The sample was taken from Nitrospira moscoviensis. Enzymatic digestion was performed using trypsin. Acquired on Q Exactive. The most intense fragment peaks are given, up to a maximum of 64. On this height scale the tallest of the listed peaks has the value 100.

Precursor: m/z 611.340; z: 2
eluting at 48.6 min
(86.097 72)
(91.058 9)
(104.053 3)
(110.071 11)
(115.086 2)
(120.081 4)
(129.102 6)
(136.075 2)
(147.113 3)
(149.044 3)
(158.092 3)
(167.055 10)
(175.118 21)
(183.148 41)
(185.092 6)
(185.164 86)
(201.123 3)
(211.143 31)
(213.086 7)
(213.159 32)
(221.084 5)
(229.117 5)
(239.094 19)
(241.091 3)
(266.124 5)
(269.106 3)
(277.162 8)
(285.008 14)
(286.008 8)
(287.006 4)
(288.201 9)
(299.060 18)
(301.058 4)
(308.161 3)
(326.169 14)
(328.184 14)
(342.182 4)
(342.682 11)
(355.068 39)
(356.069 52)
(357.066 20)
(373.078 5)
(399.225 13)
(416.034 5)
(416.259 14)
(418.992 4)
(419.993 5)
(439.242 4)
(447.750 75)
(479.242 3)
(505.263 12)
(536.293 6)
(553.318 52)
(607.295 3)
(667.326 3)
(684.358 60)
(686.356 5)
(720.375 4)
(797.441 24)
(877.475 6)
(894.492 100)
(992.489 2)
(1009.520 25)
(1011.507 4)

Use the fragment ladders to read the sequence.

Precursor m/z = 611.340, charge = 2+, neutral mass = 1220.665 Da.

We read the y series from the C-terminus, starting from water plus a proton (19.018):
y1 175.118: +156.100 = R
y2 288.201: +113.083 = L/I
y3 416.259: +128.058 = Q
y4 553.318: +137.059 = H
y5 684.358: +131.040 = M
y6 797.441: +113.083 = L/I
y7 894.492: +97.051 = P
y8 1009.520: +115.028 = D
Step from the final y ion to the whole peptide (MH+): 212.15 = a gap that may be L/I + V (this step gives no order)

The b-ion series, read from the N-terminus, with a start of 1.007 (one proton):
b2 213.159: +212.152 = a gap that may be L/I + V (this step gives no order)
b3 328.184: +115.025 = D

The steps fix [212.152 Da]DPLMHQLR, where a mass stands for residues that they leave open. Read L as L or I.

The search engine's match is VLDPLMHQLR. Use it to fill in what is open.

- VL: calculated 212.152, observed 212.152
The whole peptide comes to 1220.670 Da, against 1220.665 measured.

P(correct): 99%
Interpreted peaks:
m/z 175.118: y1
m/z 288.201: y2
m/z 416.259: y3
m/z 553.318: y4
m/z 684.358: y5
m/z 342.682: y5²⁺
m/z 797.441: y6
m/z 399.225: y6²⁺
m/z 894.492: y7
m/z 447.750: y7²⁺
m/z 1009.520: y8
m/z 505.263: y8²⁺
m/z 213.159: b2
m/z 328.184: b3
m/z 158.092: y1-NH3
m/z 536.293: y4-NH3
m/z 667.326: y5-NH3
m/z 877.475: y7-NH3
m/z 992.489: y8-NH3
m/z 185.164: a2
m/z 183.148: PL-CO internal
m/z 185.092: DP-CO internal
m/z 201.123: LD-CO internal
m/z 211.143: PL internal
m/z 213.086: DP internal
m/z 229.117: LD internal
m/z 266.124: HQ internal
m/z 269.106: MH internal
m/z 326.169: LDP internal
m/z 342.182: PLM internal
m/z 479.242: PLMH internal
m/z 607.295: PLMHQ internal
m/z 86.097: immonium L/I
m/z 104.053: immonium M
m/z 110.071: immonium H